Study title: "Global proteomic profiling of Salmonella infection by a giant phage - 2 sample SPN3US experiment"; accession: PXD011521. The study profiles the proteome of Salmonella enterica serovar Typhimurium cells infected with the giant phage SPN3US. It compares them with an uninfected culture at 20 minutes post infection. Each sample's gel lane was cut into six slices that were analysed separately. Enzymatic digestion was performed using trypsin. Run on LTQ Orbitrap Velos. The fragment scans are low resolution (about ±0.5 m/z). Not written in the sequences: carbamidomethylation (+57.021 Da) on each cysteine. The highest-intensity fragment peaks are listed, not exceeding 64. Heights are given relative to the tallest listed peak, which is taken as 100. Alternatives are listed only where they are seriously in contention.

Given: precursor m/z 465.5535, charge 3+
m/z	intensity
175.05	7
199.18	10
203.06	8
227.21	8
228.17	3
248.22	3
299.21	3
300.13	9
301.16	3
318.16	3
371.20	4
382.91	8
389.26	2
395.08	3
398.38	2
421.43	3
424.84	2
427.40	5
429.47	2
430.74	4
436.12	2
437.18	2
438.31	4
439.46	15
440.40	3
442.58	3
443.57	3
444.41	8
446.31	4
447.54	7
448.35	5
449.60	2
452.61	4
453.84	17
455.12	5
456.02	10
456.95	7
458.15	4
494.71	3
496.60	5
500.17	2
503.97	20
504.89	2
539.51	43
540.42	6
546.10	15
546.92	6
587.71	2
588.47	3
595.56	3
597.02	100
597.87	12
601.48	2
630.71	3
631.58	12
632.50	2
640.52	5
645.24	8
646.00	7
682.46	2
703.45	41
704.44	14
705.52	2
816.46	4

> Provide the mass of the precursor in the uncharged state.
The neutral mass is 1393.639 Da, from (m/z − 1.00728) × 3.

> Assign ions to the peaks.
601.48: y5
439.46: y7++ +LY
503.97: y8++ +E
539.51: y9++ +A
597.02: y10++ +D
203.06: b2 +DS
318.16: b3 +D
175.05: a2
300.13: b3-H2O or y3-NH3

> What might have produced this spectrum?
DSDAELYHFIGK
Certainty: 0.99

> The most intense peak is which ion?
mz=597.02; ion=y10++; description=the last 10 residues (DAELYHFIGK), charge 2+

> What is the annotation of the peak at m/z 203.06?
m/z 203.06 is labelled b2, which refers to the first 2 residues (DS), charge 1+.

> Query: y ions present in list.
y5, y7, y8, y9 and y10.